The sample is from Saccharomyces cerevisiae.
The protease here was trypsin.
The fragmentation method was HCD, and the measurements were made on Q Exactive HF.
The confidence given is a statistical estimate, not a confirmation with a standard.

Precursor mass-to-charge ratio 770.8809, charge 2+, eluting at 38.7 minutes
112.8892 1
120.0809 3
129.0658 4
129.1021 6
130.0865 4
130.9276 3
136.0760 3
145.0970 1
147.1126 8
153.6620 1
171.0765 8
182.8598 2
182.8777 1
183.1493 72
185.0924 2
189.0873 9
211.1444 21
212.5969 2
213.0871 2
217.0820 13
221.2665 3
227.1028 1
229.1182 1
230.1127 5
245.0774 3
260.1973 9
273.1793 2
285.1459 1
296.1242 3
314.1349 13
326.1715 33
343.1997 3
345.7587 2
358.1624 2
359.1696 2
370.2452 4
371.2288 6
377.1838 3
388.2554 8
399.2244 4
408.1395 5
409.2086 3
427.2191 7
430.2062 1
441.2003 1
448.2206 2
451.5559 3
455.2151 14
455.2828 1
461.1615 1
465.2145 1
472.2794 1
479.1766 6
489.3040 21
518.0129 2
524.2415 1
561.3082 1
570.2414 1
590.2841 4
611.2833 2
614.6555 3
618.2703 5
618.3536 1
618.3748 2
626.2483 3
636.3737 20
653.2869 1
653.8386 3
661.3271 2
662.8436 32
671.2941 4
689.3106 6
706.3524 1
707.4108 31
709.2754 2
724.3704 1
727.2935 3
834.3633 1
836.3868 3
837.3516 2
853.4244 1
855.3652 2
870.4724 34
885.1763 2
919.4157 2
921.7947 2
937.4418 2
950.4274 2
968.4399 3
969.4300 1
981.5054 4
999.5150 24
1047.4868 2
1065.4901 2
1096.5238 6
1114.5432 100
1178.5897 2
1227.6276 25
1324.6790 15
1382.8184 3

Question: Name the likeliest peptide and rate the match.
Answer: TDPIDEYAFTQLK (prob. 99%)

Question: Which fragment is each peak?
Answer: y1 +K at 147.1126; y2 +L at 260.1973; y3 +Q at 388.2554; y4 +T at 489.3040; y5 +F at 636.3737; y6 +A at 707.4108; y7 +Y at 870.4724; y8 +E at 999.5150; y9 +D at 1114.5432; y10 +I at 1227.6276; y11 +P at 1324.6790; y11^2 at 662.8436; b2 +TD at 217.0820; b3 +P at 314.1349; b4 +I at 427.2191; b6 +DE at 671.2941; y1-H2O at 129.1021; y1-NH3 at 130.0865; y3-H2O at 370.2452; y3-NH3 at 371.2288; y4-NH3 at 472.2794; y8-H2O at 981.5054; y9-H2O at 1096.5238; y11-H2O^2 at 653.8386; b3-H2O at 296.1242; b4-H2O at 409.2086; a2 at 189.0873; a4 at 399.2244; internal PI-CO at 183.1493; internal DP-CO at 185.0924; internal PI at 211.1444; internal DP at 213.0871; internal ID at 229.1182; internal TQ at 230.1127; internal DE at 245.0774; internal DPI at 326.1715; internal TQL at 343.1997; internal IDE at 358.1624; internal FTQ-H2O at 359.1696; internal FTQ at 377.1838; internal DEY at 408.1395; internal DPID at 441.2003; internal AFTQ at 448.2206; internal PIDE at 455.2151; internal DEYA at 479.1766; internal PIDEYA at 689.3106; immonium F at 120.0809; immonium Y at 136.0760